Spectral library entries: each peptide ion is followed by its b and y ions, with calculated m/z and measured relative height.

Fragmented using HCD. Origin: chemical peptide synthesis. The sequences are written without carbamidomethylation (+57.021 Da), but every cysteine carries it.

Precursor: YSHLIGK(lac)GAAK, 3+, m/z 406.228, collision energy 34
(346.208;100) <y4>,(388.162;94) <b3>,(603.346;68) <y6>,(147.113;63) <y1>,(218.150;50) <y2>,(501.246;40) <b4>,(716.430;25) <y7>,(829.514;22) <y8>
(289.187;19) <y3>,(546.325;17) <y5>,(614.330;13) <b5>,(145.097;12) <y3^2+>,(527.306;10) <y10^2+>,(671.351;7) <b6>,(273.666;6) <y5^2+>,(483.790;5) <y9^2+>

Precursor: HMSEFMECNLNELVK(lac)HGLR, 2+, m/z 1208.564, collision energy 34
(269.107;100) <b2>,(175.119;70) <y1>,(682.399;39) <y5>,(482.283;36) <y4>,(485.181;33) <b4>,(345.224;27) <y3>,(763.290;26) <b6>,(894.552;25) <y7>
(1023.595;24) <y8>,(632.250;24) <b5>,(781.468;22) <y6>,(1137.637;20) <y9>,(892.333;20) <b7>,(1364.765;18) <y11>,(1250.722;18) <y10>,(356.139;15) <b3>

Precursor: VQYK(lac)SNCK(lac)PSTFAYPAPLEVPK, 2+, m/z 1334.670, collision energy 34
(850.503;100) <y8>,(682.413;68) <y6>,(228.134;63) <b2>,(244.166;60) <y2>,(1516.805;59) <y14>,(1013.567;29) <y9>,(343.234;15) <y3>,(472.277;14) <y4>
(1084.604;12) <y10>,(391.198;12) <b3>,(147.113;11) <y1>,(1231.672;11) <y11>

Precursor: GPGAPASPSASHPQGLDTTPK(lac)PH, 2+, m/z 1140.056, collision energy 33
(253.130;100) <y2>,(550.298;33) <y4>,(1262.638;28) <y11>,(212.103;28) <b3>,(156.077;24) <y1>,(998.990;20) <y19^2+>,(880.416;17) <b11>,(1017.475;16) <b12>
(380.193;10) <b5>,(538.262;9) <b7>,(283.140;8) <b4>

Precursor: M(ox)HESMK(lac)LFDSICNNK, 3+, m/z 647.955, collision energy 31
(832.333;100) <b6>,(147.113;73) <y1>,(945.417;67) <b7>,(632.217;49) <b5>,(501.176;42) <b4>,(324.660;39) <y5^2+>,(285.102;38) <b2>,(414.144;38) <b3>
(416.670;37) <b6^2+>,(375.199;33) <y3>,(261.156;29) <y2>,(764.860;24) <y12^2+>,(721.344;23) <y11^2+>,(131.081;11) <y2^2+>,(473.212;8) <b7^2+>,(655.824;4) <y10^2+>
(735.345;2) <y6>,(1092.485;2) <b8>,(704.318;2) <b11^2+>

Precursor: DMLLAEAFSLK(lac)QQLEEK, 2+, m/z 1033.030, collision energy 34
(247.075;100) <b2>,(360.159;66) <b3>,(974.515;27) <y7>,(1174.631;24) <y9>,(518.282;20) <y4>,(1321.700;19) <y10>,(774.392;16) <b13^2+>,(774.399;16) <y6>
(1392.737;15) <y11>,(1087.599;15) <y8>,(646.334;14) <b11^2+>,(646.341;14) <y5>,(147.113;13) <y1>,(276.155;13) <y2>,(975.516;12) <y16^2+>,(1592.817;11) <y13>
(405.198;11) <y3>,(473.243;11) <b4>,(544.280;9) <b5>,(673.323;8) <b6>,(1521.780;6) <y12>

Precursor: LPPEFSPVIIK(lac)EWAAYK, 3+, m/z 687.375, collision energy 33
(867.461;100) <b8>,(967.488;78) <y7>,(767.372;72) <y6>,(671.340;61) <b6>,(310.176;59) <y2>,(638.330;53) <y5>,(381.213;52) <y3>,(980.545;50) <b9>
(1080.572;48) <y8>,(452.250;48) <y4>,(147.113;46) <y1>,(211.144;33) <b2>,(840.456;30) <b14^2+>,(584.308;15) <b5>,(1093.629;15) <b10>,(1193.656;12) <y9>
(484.248;9) <y7^2+>,(540.790;9) <y8^2+>,(437.239;8) <b4>,(1389.778;5) <y11>,(1422.788;5) <b12>,(1293.745;5) <b11>